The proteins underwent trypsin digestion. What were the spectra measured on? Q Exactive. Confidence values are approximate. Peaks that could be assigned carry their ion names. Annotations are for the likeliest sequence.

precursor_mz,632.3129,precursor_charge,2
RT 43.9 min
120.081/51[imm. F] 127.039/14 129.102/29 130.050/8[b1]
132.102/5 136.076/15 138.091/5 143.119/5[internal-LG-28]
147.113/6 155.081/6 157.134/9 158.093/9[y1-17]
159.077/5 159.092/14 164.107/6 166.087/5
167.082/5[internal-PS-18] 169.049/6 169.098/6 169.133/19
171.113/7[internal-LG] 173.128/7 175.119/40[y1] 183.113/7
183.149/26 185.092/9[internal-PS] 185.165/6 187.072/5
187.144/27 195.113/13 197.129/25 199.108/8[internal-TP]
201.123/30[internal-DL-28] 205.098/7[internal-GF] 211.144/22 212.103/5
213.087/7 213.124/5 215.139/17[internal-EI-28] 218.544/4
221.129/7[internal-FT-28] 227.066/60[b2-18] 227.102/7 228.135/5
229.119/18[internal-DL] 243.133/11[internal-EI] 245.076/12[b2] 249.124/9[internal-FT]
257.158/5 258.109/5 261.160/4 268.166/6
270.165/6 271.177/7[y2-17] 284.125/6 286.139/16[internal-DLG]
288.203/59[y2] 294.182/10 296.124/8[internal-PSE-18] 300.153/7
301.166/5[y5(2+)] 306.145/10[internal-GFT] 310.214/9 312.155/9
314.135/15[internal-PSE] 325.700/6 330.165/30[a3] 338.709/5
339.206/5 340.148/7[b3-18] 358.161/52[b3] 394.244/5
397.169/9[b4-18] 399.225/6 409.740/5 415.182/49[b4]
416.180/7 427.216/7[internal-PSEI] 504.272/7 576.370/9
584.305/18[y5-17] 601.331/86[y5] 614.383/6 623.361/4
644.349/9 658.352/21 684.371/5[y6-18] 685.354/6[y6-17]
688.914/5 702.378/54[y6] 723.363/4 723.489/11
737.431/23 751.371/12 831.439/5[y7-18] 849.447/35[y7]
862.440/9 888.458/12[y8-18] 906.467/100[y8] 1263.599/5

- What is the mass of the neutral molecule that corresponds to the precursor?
  Subtract 1.00728 from the m/z and multiply the result by 2: 1262.611 Da.

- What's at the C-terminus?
  The residue is arginine (R).

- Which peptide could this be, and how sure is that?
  {"[Acetyl]-SDLGFTPSEIR": "99%"}